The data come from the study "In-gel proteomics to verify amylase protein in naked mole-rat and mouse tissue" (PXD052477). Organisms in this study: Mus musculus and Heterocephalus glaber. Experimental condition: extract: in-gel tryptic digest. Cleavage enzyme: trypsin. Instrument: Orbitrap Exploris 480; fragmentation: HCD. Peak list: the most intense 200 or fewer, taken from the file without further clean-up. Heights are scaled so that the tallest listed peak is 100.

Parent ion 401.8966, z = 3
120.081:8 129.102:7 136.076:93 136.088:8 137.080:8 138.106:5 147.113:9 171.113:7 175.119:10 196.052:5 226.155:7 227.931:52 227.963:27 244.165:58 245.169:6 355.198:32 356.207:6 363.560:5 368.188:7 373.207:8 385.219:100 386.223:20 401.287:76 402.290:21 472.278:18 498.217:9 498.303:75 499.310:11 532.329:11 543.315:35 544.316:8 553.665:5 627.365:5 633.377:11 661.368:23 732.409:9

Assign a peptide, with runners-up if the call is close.
RLDLYAVEPK (confident, 99%)

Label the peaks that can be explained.
129.10: y1-H2O, 136.08: Y immonium, 137.08: Y immonium M+1, 147.11: y1, 171.11: int AV, 226.16: y2-H2O, 244.17: y2, 245.17: y2 M+1, 355.20: y3-H2O, 368.19: b3-NH3, 373.21: y3, 385.22: b3, 386.22: b3 M+1, 472.28: y4, 498.30: b4, 499.31: b4 M+1, 543.32: y5, 544.32: y5 M+1, 661.37: b5, 732.41: b6

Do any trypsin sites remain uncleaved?
1 altogether: after R1.

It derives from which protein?
Omega-amidase NIT2 (NIT2, A0A0P6JBC9, Heterocephalus glaber), residues 272 to 281; number of other genes with the same peptide: 1.

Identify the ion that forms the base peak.
m/z: 385.219 | Ion: b3 | Description: the first 3 residues (RLD), charge 1+